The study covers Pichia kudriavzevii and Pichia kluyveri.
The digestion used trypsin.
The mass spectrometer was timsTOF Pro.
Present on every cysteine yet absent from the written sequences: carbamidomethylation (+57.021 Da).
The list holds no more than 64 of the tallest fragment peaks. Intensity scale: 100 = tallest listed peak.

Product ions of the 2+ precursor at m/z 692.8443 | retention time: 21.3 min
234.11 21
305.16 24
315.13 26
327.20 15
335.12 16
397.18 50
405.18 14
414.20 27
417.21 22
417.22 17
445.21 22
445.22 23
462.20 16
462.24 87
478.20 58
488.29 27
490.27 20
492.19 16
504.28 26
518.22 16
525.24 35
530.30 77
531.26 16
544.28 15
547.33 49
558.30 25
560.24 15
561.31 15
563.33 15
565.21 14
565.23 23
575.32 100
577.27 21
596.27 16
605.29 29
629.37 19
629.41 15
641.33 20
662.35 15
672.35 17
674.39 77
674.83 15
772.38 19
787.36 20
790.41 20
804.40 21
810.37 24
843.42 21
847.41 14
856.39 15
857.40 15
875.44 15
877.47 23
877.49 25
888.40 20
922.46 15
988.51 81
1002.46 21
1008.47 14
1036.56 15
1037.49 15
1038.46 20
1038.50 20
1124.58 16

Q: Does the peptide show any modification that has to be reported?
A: None to report.

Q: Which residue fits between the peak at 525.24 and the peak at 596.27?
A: The interval measures 71.03 and matches alanine (A), residue mass 71.04.

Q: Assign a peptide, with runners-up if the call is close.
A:
1) AIYNLVDAQYSQ - 0.99

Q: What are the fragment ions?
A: 234.11 is y2, 315.13 is internal DAQ, 397.18 is y3, 414.20 is internal VDAQ, 445.21 is b4-NH3, 462.24 is b4, 478.20 is internal DAQY, 490.27 is internal YNLV, 504.28 is internal IYNL, 525.24 is y4, 547.33 is a5, 558.30 is b5-NH3, 575.32 is b5, 596.27 is y5, 674.39 is b6, 772.38 is b7-NH3, 810.37 is y7, 843.42 is b8-NH3, 988.51 is b9, 1037.49 is y9

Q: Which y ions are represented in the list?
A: y2, y3, y4, y5, y7 and y9.

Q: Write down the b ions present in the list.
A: b4, b5, b6 and b9.

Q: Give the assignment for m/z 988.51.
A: The peak at m/z 988.51 is assigned to b9, which represents the first 9 residues (AIYNLVDAQ), charge 1+.